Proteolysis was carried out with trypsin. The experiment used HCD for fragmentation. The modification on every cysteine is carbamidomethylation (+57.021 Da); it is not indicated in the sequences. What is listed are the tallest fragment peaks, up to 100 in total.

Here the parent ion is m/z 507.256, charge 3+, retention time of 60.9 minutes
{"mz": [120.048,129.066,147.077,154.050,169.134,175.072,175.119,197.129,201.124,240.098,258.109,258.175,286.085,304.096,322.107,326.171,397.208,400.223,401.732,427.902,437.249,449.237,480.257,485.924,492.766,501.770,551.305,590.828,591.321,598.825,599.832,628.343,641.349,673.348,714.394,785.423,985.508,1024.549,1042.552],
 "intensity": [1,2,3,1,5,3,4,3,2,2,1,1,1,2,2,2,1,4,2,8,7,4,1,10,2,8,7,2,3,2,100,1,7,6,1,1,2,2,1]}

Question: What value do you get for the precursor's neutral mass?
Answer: Neutral mass = 3 × (m/z − 1.00728) = 1518.746 Da.

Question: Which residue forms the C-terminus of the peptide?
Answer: R, arginine.

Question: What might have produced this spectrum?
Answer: SSM[Oxidation]PVEAASEALRR
Match probability: 99%

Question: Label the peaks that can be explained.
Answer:
- 175.119: y1
- 258.175: y4^2
- 401.732: y7^2
- 437.249: y8^2
- 501.770: y9^2
- 551.305: y10^2
- 599.832: y11^2
- 400.223: y11^3
- 673.348: y12^2
- 449.237: y12^3
- 175.072: b2
- 322.107: b3
- 714.394: y6-17
- 785.423: y7-17
- 985.508: y9-17
- 492.766: y9-18^2
- 590.828: y11-18^2
- 591.321: y11-17^2
- 641.349: y12-64^2
- 258.109: b3-64
- 304.096: b3-18
- 147.077: a2
- 485.924: precursor-64^3
- 169.134: internal-PV-28
- 197.129: internal-PV
- 326.171: internal-PVE
- 397.208: internal-PVEA